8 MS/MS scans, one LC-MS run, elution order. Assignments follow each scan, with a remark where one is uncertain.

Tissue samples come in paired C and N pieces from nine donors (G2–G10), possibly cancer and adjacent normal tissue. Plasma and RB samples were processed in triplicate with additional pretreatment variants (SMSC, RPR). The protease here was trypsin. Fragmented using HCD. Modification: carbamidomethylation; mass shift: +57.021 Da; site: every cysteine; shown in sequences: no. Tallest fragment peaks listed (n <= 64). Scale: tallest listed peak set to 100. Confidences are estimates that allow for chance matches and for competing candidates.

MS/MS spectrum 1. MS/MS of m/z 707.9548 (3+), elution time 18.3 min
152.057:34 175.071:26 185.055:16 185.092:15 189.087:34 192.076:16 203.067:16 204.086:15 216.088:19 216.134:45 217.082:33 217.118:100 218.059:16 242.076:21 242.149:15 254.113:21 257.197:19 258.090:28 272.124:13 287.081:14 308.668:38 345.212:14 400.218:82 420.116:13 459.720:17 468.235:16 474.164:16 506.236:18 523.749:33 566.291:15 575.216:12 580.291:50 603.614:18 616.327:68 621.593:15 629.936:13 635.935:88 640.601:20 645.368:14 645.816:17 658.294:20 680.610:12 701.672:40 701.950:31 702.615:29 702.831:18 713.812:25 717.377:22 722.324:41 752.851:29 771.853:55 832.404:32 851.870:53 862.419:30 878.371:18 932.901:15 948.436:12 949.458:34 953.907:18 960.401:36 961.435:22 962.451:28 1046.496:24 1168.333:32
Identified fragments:
645.368,y5
862.419,y7
949.458,y8
658.294,y11 2+
722.324,y12 2+
771.853,y13 2+
851.870,y14 2+
621.593,y15 3+
960.401,y16 2+
640.601,y16 3+
203.067,b2
420.116,b4
713.812,y12-NH3 2+
185.055,b2-H2O
242.076,b3-H2O
175.071,a2
701.950,prec-H2O 3+
Best hit: DSGCCVQNDHSGCIQTQR (fairly confident)
Precursor neutral mass: 2120.843 Da

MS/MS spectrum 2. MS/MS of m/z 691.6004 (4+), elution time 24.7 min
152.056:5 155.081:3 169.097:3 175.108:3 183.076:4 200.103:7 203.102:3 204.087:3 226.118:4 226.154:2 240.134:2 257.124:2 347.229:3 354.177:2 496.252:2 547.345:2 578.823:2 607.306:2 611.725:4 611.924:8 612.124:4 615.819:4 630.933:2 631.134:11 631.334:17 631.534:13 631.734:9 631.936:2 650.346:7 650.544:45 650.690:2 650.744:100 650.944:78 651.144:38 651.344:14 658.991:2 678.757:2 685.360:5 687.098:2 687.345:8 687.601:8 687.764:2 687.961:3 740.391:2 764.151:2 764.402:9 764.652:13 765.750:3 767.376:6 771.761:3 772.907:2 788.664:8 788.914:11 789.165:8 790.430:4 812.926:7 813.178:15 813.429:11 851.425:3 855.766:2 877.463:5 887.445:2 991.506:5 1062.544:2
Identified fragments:
347.229,y3
547.345,y5
790.430,y7
877.463,y8
991.506,y9
1062.544,y10
615.819,y12 2+
651.344,y13 2+
200.103,b2
257.124,b3
354.177,b4
496.252,b6
767.376,b16 2+
851.425,b18 2+
607.306,y12-NH3 2+
183.076,b2-NH3
687.098,prec-H2O 4+
687.345,prec-NH3 4+
687.601,prec-NH3 4+ 13C
Best hit: AQGPAASAEEPKPVEAPAANSDQTVTVK (fairly confident)
Precursor neutral mass: 2762.372 Da

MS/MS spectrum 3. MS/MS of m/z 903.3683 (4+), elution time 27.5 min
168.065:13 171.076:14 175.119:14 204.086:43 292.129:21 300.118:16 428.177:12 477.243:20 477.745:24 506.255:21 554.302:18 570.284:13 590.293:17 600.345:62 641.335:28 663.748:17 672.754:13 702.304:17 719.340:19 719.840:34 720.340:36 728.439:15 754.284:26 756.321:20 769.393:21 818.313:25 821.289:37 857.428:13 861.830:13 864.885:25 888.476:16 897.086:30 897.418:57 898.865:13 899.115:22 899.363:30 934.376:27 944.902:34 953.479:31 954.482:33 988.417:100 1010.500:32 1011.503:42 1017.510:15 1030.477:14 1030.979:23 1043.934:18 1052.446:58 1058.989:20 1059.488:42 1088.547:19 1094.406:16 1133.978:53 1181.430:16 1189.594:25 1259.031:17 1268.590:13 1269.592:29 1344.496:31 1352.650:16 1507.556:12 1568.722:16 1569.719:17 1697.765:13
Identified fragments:
175.119,y1
600.345,y5
728.439,y6
888.476,y7
1017.510,y8
1088.547,y9
1189.594,y10
1352.650,y11
1568.722,y13
864.885,y14 2+
944.902,y15 2+
988.417,y16 2+
1052.446,y17 2+
1133.978,y18 2+
756.321,y18 3+
1259.031,y20 2+
821.289,b6
934.376,b7
1094.406,b8
1181.430,b9
1344.496,b10
672.754,b10 2+
1507.556,b11
754.284,b11 2+
818.313,b12 2+
861.830,b13 2+
1043.934,y17-NH3 2+
663.748,b10-H2O 2+
898.865,prec-H2O 4+
899.115,prec-NH3 4+
292.129,internal YQ
899.363,prec-NH3 4+ 13C
1569.719,y13 13C
Best hit: KCQCDELCSYYQSCCTDYTAECKPQVTR (confident)
Precursor neutral mass: 3609.444 Da

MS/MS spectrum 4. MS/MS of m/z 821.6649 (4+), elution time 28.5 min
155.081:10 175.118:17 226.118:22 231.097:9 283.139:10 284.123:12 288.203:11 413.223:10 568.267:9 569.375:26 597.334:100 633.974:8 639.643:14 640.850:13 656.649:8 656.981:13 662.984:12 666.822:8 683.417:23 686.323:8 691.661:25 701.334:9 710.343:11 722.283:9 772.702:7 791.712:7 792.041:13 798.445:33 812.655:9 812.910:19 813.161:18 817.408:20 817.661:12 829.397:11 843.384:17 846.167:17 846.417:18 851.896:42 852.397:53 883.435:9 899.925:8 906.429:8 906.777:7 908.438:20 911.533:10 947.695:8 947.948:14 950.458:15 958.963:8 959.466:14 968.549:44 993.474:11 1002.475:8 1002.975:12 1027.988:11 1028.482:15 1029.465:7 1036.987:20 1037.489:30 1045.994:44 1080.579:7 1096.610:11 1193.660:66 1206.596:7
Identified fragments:
175.118,y1
288.203,y2
569.375,y5
683.417,y6
798.445,y7
911.533,y8
968.549,y9
1096.610,y10
1193.660,y11
597.334,y11 2+
640.850,y12 2+
413.223,b3
666.822,b12 2+
710.343,b13 2+
851.896,b16 2+
568.267,b16 3+
908.438,b17 2+
958.963,b18 2+
639.643,b18 3+
1002.475,b19 2+
1045.994,b20 2+
772.702,b22 3+
791.712,b23 3+
829.397,b24 3+
701.334,b13-H2O 2+
843.384,b16-NH3 2+
899.925,b17-NH3 2+
993.474,b19-H2O 2+
1036.987,b20-H2O 2+
1037.489,b20-NH3 2+
817.408,prec-NH3 4+
155.081,internal PG
226.118,internal QP
283.139,internal PQG
284.123,internal PGE
792.041,b23 3+ 13C
817.661,prec-NH3 4+ 13C
852.397,b16 2+ 13C
959.466,b18 2+ 13C
1002.975,b19 2+ 13C
Best hit: QRQPPGTQQSHSSPGEITSSPQGLDNPALLR (confident)
Precursor neutral mass: 3282.630 Da

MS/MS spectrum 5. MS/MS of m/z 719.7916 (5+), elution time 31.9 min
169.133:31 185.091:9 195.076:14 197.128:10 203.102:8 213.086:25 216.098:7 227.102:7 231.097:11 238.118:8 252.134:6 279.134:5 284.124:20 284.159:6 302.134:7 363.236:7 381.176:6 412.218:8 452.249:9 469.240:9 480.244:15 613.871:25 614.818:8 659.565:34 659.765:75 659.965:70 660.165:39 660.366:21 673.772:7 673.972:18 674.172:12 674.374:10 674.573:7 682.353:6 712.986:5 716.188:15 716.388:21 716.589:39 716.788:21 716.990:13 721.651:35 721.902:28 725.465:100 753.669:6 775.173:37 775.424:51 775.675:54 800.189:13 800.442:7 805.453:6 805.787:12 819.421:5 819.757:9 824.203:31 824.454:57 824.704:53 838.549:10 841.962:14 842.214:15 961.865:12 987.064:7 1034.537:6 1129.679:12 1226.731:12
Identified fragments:
725.465,y6
363.236,y6 2+
838.549,y7
1129.679,y10
1226.731,y11
613.871,y11 2+
987.064,y19 2+
805.453,y23 3+
659.565,y31 5+
673.772,y32 5+
231.097,b2
302.134,b3
213.086,b2-H2O
284.124,b3-H2O
381.176,b4-H2O
480.244,b5-H2O
203.102,a2
716.188,prec-H2O 5+
716.388,prec-NH3 5+
252.134,internal PGP
284.159,internal PVS
412.218,internal PVSQ
469.240,internal PENK
659.765,y31 5+ 13C
659.965,y31 5+ 13C2
660.165,y31 5+ 13C3
673.972,y32 5+ 13C
674.172,y32 5+ 13C2
674.374,y32 5+ 13C3
716.589,prec-NH3 5+ 13C
716.788,prec-NH3 5+ 13C2
716.990,prec-NH3 5+ 13C3
805.787,y23 3+ 13C
Best hit: ETAPVSQPENKPESKPGPVGPELPPGHIPIQVIR (tentative)
Precursor neutral mass: 3593.922 Da

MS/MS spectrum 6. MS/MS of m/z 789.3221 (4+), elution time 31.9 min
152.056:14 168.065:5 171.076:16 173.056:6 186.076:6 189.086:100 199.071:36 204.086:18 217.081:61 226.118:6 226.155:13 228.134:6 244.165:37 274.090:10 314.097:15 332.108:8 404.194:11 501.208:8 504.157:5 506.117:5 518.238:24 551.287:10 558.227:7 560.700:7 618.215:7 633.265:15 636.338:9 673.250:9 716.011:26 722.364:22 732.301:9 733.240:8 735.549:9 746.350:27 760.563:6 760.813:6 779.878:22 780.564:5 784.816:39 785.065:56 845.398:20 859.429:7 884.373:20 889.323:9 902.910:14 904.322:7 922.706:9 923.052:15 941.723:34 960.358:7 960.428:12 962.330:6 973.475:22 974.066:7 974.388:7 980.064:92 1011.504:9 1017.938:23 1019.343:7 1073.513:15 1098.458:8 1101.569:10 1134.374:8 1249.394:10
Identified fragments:
244.165,y2
404.194,y3
518.238,y4
633.265,y5
746.350,y6
859.429,y7
973.475,y8
1101.569,y9
551.287,y9 2+
636.338,y11 2+
722.364,y13 2+
779.878,y14 2+
845.398,y15 2+
902.910,y16 2+
960.428,y17 2+
1017.938,y18 2+
732.301,y19 3+
884.373,y24 3+
941.723,y26 3+
980.064,y27 3+
760.563,y28 4+
217.081,b2
332.108,b3
504.157,b5
889.323,b9
960.358,b10
560.700,b11 2+
618.215,b12 2+
733.240,b14 2+
226.155,y2-H2O
501.208,y4-NH3
199.071,b2-H2O
314.097,b3-H2O
189.086,a2
784.816,prec-H2O 4+
785.065,prec-NH3 4+
173.056,internal DG
228.134,internal NI
506.117,internal CDDD
760.813,y28 4+ 13C
Best hit: DTDGDGRGDACDDDMDGDGIKNILDNCPK (confident)
Precursor neutral mass: 3153.259 Da

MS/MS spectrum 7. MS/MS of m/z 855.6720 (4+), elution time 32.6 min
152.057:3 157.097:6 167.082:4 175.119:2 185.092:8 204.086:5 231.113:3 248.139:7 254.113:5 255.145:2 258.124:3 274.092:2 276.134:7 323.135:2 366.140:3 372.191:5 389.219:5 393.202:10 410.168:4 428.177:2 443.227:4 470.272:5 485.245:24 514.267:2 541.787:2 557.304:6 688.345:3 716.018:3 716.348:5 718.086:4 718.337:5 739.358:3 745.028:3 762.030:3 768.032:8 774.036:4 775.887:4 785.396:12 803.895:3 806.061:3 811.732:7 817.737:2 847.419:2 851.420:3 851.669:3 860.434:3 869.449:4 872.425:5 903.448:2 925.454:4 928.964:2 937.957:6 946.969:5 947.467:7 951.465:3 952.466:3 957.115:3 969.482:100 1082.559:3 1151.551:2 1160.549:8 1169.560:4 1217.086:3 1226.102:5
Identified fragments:
175.119,y1
470.272,y4
557.304,y5
688.345,y6
785.396,y7
393.202,y7 2+
872.425,y8
969.482,y9
485.245,y9 2+
1082.559,y10
541.787,y10 2+
276.134,b2
389.219,b3
775.887,b16 2+
903.448,b19 2+
946.969,b20 2+
1169.560,b25 2+
1226.102,b26 2+
255.145,y2-NH3
951.465,y9-H2O
952.466,y9-NH3
258.124,b2-H2O
372.191,b3-NH3
443.227,b4-NH3
514.267,b5-NH3
869.449,b8-NH3
937.957,b20-H2O 2+
1160.549,b25-H2O 2+
1217.086,b26-H2O 2+
248.139,a2
157.097,internal SP-CO
167.082,internal SP-H2O
185.092,internal SP
947.467,b20 2+ 13C
Best hit: QFIAAQNLGPASGHGTPASSPSSSSLPSPMSPTPR (fairly confident)
Precursor neutral mass: 3418.659 Da

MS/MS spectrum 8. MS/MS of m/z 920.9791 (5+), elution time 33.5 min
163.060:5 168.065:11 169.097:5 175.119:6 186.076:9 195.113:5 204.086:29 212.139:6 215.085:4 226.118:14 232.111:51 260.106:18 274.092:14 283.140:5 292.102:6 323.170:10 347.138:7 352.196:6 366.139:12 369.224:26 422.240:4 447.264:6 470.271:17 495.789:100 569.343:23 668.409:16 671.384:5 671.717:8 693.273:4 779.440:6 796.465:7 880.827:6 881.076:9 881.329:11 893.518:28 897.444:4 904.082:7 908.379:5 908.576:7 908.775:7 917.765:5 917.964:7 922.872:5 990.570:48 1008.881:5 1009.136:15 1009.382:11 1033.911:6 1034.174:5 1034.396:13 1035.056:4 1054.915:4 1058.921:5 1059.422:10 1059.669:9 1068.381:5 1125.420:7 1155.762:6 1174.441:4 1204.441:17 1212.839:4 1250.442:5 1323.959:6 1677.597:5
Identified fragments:
175.119,y1
369.224,y3
470.271,y4
569.343,y5
668.409,y6
796.465,y7
893.518,y8
447.264,y8 2+
990.570,y9
495.789,y9 2+
260.106,b2
347.138,b3
693.273,b6
1204.441,b30 3+
352.196,y3-NH3
779.440,y7-NH3
232.111,a2
169.097,internal PA
195.113,internal PP
226.118,internal PQ
323.170,internal PPQ
422.240,internal PPQV
Best hit: CVSTNMCIPASFHCDEESDCPDRSDEFGCM(ox)PPQVVTPPR (leaning); alternatively CVSTNM(ox)CIPASFHCDEESDCPDRSDEFGCMPPQVVTPPR (doubtful)
Precursor neutral mass: 4599.859 Da